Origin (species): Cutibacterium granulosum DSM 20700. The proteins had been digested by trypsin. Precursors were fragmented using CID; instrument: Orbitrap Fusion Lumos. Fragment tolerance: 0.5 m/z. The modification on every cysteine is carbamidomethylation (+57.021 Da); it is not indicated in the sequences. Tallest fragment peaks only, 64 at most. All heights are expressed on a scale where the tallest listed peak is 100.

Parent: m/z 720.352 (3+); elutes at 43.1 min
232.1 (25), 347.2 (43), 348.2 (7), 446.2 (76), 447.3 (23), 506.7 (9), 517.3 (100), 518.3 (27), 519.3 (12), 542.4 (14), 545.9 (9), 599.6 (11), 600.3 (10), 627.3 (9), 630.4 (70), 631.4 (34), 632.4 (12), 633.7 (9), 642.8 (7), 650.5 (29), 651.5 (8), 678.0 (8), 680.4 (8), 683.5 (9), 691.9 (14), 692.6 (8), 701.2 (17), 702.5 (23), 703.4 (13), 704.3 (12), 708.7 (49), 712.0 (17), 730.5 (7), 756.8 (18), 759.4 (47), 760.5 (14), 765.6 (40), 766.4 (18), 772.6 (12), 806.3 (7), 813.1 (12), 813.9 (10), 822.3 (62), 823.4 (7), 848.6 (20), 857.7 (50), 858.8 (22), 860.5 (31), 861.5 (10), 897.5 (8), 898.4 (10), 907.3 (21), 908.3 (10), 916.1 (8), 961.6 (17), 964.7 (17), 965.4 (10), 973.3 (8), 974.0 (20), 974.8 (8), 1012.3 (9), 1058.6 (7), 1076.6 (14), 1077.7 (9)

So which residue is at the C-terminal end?
Arginine, symbol R.

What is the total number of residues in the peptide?
A total of 21 residues.

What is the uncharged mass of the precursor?
Multiplying (m/z − 1.00728) by 3 gives a neutral mass of 2158.034 Da.

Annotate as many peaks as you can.
232.1: y2 +GR, 347.2: y3 +D, 446.2: y4 +V, 517.3: y5 +A, 630.4: y6 +I, 759.4: y7 +E, 860.5: y8 +T, 961.6: y9 +T, 1076.6: y10 +D, 897.5: b9, 506.7: b10++ +D, 542.4: b11++ +A, 600.3: b12++ +D, 650.5: b13++ +T, 701.2: b14++ +T, 765.6: b15++ +E, 822.3: b16++ +I, 857.7: b17++ +A, 964.7: b19++ +VD, 1058.6: y10-H2O, 691.9: b14-H2O++, 813.1: b16-H2O++, 848.6: b17-H2O++, 447.3: y4 iso1, 518.3: y5 iso1, 631.4: y6 iso1, 760.5: y7 iso1, 861.5: y8 iso1, 1077.7: y10 iso1

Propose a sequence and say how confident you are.
FAVHGSGLQDADTTEIAVDGR
Match probability: 99%

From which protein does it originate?
Periplasmic binding protein/LacI sugar binding domain-containing protein (H641_09753, U1F7Q0), residues 200 to 220 (other genes whose proteins hold it: 1).